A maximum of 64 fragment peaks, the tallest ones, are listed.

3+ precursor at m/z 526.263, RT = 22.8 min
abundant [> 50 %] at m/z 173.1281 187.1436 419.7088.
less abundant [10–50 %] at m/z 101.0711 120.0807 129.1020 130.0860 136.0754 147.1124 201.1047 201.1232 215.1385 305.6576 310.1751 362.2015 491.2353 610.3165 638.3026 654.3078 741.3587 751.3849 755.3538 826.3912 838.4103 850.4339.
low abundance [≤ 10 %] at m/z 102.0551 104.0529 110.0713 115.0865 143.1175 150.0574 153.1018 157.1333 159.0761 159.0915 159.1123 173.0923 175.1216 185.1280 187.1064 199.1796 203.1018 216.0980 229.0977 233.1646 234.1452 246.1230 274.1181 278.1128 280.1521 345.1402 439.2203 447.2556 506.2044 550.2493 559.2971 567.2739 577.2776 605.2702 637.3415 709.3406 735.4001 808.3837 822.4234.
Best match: GGPHAAFLATSQEYK
Conf.: very high
Other candidates: none
Chemical formula: C71H105N19O22
Theoretical neutral mass: 1575.7682 Da
Explained intensity: 35%
Cleavages seen: 9 of 14
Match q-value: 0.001
Observed mass: 1575.767 Da
Peptide ends: one end was not made by the enzyme
Residues whose order the peaks leave open: G1-A6
What each peak is: 101.0711 [Imm-Q], 102.0551 [Imm-E], 110.0713 [Imm-H], 120.0807 [Imm-F], 129.1020 [y1-18], 130.0860 [y1-17], 136.0754 [Imm-Y], 147.1124 [y1], 246.1230 [b6^2], 310.1751 [y2], 345.1402 [int SQE], 439.2203 [y3], 491.2353 [b6], 550.2493 [y4-17], 567.2739 [y4], 637.3415 [int PHAAFL], 638.3026 [b7], 654.3078 [y5], 751.3849 [b8], 755.3538 [y6], 808.3837 [y7-18], 822.4234 [b9], 826.3912 [y7]

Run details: Organism of origin: Arabidopsis thaliana. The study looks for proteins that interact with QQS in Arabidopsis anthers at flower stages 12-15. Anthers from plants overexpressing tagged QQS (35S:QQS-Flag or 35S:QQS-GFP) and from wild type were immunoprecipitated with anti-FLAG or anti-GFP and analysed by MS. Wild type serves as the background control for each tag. Peptides were produced with trypsin as the protease. Instrument: LTQ, HCD.